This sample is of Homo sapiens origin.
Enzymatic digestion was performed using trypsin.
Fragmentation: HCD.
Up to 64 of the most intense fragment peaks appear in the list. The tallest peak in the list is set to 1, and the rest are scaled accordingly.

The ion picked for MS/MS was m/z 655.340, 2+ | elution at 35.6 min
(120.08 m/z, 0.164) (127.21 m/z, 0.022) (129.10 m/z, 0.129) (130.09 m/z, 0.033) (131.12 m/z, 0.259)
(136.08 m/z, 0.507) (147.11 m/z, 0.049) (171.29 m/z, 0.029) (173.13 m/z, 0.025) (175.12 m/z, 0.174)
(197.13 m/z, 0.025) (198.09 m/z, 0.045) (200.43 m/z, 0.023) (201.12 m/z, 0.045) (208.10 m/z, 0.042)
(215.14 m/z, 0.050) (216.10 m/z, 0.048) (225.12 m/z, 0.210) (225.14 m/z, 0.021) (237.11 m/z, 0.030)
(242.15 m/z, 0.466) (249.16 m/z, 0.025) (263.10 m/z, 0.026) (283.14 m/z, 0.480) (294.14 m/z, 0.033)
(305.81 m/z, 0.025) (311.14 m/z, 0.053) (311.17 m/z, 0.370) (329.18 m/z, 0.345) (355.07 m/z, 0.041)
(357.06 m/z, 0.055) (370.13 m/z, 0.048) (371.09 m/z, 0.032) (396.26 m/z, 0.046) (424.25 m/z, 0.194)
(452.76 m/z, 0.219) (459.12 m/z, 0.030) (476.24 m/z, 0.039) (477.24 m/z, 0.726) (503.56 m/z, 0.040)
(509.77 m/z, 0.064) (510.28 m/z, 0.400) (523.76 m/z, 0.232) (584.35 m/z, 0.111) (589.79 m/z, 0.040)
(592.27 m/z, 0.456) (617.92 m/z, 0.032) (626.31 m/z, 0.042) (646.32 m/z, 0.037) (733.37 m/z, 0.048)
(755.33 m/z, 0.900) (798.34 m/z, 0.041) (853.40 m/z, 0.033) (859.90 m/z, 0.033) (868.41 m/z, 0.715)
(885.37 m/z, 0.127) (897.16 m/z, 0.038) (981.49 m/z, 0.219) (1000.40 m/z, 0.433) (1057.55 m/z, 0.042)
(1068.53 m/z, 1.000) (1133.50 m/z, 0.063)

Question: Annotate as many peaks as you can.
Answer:
y1	175.12
y4	477.24
y5	592.27
y6	755.33
y7	868.41
y8	981.49
y9	1068.53
b2	242.15
b3	329.18
y10-H2O^2	589.79
b2-NH3	225.12
b3-H2O	311.17
b4-H2O	424.25
int(SI-CO)	173.13
int(QS-H2O)	198.09
int(SI)	201.12
int(QS)	216.10
imm(Y)	136.08

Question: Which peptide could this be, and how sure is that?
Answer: LQSIIYDSNTR [0.99]

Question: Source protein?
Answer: MORC family CW-type zinc finger protein 1 (MORC1, Q86VD1), residues 885 to 895.

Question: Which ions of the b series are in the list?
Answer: b2 and b3.

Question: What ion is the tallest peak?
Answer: The ion at m/z 1068.53 is y9, corresponding to the last 9 residues (SIIYDSNTR), charge 1+.